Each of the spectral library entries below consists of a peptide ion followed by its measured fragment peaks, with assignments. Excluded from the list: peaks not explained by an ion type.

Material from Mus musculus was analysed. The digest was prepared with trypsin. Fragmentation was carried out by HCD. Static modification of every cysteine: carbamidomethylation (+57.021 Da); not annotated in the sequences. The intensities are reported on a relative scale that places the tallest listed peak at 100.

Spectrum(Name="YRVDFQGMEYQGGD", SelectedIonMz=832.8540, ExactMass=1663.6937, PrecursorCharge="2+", masses=[120.081, 134.045, 136.076, 186.087, 191.066, 248.087, 261.090, 292.129, 318.111, 320.169, 358.135, 359.120, 376.148, 522.182, 534.266, 539.211, 663.323, 681.337, 781.393, 809.392, 866.414, 997.454, 1098.501, 1126.501, 1289.565, 1417.607], heights=[38, 29, 91, 12, 19, 9, 8, 31, 8, 10, 23, 12, 17, 13, 26, 8, 35, 18, 8, 40, 34, 35, 25, 100, 34, 14], assignment=["imm F", "y1", "imm Y", "int QG", "y2", "y3", "int ME", "int YQ", "int GME", "b2", "y4-H2O", "y4-NH3", "y4", "y5-NH3", "b4", "y5", "b5-H2O", "b5", "a6", "b6", "b7", "b8", "a9", "b9", "b10", "b11"])
Confidence: near certain